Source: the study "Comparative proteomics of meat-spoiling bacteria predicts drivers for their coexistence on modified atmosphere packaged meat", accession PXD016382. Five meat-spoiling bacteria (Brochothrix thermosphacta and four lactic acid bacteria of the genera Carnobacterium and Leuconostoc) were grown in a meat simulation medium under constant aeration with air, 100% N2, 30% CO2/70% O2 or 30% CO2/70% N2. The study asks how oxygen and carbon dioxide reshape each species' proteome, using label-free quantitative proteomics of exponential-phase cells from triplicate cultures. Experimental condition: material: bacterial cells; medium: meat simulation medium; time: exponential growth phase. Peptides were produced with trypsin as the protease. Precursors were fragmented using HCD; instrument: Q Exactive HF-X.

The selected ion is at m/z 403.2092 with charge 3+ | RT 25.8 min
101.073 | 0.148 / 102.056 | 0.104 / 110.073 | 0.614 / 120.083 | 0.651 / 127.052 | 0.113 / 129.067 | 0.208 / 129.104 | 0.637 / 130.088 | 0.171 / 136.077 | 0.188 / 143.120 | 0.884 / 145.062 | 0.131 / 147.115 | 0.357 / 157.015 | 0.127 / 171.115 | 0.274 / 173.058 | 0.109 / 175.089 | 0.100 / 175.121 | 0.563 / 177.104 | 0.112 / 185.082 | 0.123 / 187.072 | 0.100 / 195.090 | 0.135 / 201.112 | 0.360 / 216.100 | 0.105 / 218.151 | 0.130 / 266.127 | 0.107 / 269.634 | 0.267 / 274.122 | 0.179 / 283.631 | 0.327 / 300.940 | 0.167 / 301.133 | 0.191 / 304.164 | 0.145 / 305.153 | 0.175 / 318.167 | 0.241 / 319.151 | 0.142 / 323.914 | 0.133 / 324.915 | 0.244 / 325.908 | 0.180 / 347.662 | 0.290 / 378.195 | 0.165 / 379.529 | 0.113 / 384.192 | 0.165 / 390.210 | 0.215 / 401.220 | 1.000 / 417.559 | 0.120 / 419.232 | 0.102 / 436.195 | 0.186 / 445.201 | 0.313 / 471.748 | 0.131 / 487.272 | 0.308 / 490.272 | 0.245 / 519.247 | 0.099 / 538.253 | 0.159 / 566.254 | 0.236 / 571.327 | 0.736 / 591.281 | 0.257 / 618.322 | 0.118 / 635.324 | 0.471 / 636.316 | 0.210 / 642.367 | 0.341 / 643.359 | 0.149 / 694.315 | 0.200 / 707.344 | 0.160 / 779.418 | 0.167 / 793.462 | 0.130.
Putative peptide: AGHYHAGLPER
Certainty: firm, 99%
Alternative assignments: none
PTMs: none; Formula: C53H78N18O15; Share of listed intensity explained: 41%; Cleavages seen: 10 of 10; Observed mass: 1206.606 Da; Order not fixed by the main ion series: none
Ions assigned: 101.073 -> a2, 102.056 -> imm(E), 110.073 -> imm(H), 129.067 -> b2, 136.077 -> imm(Y), 175.121 -> y1, 201.112 -> y3^2, 266.127 -> b3, 283.631 -> b5^2, 304.164 -> y2, 319.151 -> b6^2, 347.662 -> b7^2, 379.529 -> y10^3, 384.192 -> y3-NH3, 390.210 -> y7^2, 401.220 -> y3, 471.748 -> y8^2, 566.254 -> b5, 571.327 -> y5, 642.367 -> y6, 694.315 -> b7, 779.418 -> y7